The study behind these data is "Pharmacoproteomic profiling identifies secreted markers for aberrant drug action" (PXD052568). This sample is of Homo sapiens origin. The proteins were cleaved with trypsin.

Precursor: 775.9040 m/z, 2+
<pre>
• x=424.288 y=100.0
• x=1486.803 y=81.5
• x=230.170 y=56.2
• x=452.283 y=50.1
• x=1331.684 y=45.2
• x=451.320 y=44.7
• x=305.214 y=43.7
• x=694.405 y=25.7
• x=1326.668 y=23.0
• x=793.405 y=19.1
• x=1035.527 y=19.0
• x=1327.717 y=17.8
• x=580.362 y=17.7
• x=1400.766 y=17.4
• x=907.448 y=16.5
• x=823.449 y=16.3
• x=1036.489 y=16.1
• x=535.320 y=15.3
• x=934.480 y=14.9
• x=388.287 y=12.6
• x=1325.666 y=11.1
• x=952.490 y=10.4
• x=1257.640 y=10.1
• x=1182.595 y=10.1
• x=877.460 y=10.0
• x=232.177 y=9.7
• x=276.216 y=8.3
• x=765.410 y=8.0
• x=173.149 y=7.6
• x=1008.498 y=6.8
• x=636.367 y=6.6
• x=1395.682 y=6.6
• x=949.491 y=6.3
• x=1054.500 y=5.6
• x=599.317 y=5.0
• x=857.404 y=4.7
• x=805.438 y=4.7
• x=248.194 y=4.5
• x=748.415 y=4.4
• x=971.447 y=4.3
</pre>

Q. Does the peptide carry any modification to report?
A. Yes: a TMTpro tag on the N-terminus, oxidation on M2 and a TMTpro tag on K7.

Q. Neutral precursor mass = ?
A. Taking the proton mass 1.00728 off the m/z and then multiplying by 2 gives 1549.793 Da.

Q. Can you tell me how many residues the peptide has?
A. A total of 7 residues.

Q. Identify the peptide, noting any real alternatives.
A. (tmtpro)-FM(ox)EENEK(tmtpro)
ID confidence: 99%

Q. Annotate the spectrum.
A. 451.320: y1+, 580.362: y2+, 694.405: y3+, 823.449: y4+, 952.490: y5+, 452.283: b1+, 599.317: b2+, 857.404: b4+, 971.447: b5+, 805.438: y4-H2O+, 934.480: y5-H2O+, 1035.527: y6-CH4SO+, 535.320: b2-CH4SO+, 793.405: b4-CH4SO+, 907.448: b5-CH4SO+, 1036.489: b6-CH4SO+, 424.288: a1+, 305.214: tag ion

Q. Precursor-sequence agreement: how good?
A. Error in ppm: -0.6 (calculated m/z 775.9044).

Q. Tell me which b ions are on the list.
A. b1, b2, b4 and b5.